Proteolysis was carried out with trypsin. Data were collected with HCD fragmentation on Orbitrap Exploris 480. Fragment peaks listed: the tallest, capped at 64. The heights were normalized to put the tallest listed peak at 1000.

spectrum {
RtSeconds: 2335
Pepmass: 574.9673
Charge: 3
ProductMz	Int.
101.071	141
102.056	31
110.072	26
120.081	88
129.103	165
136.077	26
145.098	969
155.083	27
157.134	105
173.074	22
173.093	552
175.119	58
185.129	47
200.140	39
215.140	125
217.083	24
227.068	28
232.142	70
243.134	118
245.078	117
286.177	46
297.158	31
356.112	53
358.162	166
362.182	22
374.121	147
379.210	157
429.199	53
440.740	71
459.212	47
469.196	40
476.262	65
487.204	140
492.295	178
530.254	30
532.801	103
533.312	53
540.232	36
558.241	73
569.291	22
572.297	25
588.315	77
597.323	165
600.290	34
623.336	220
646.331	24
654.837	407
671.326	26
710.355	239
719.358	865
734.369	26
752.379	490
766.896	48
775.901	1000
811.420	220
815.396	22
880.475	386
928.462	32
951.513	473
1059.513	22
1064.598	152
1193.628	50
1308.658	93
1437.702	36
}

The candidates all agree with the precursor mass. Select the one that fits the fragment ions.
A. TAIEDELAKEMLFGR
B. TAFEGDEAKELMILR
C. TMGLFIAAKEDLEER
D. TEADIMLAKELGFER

Best fit: A

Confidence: near certain
Explained peaks:
102.056 imm(E)
120.081 imm(F)
145.098 a2
155.083 b2-H2O
157.134 int AI-CO
173.093 b2
175.119 y1
185.129 int AI
200.140 int AK
215.140 int IE-CO
217.083 int ED-CO
227.068 int ED-H2O
232.142 y2
243.134 int IE
245.078 int ED
286.177 b3
356.112 int EDE-H2O
358.162 int IED
362.182 y3-NH3
374.121 int EDE
379.210 y3
429.199 int AIED
440.740 y7²⁺
476.262 y8²⁺
487.204 int IEDE
492.295 y4
532.801 y9²⁺
569.291 p-NH3³⁺
588.315 y10-H2O²⁺
597.323 y10²⁺
623.336 y5
654.837 y11²⁺
710.355 y12-H2O²⁺
719.358 y12²⁺
734.369 y6-H2O
752.379 y6
766.896 y13-H2O²⁺
775.901 y13²⁺
811.420 y14²⁺
880.475 y7
951.513 y8
1064.598 y9
1308.658 y11
1437.702 y12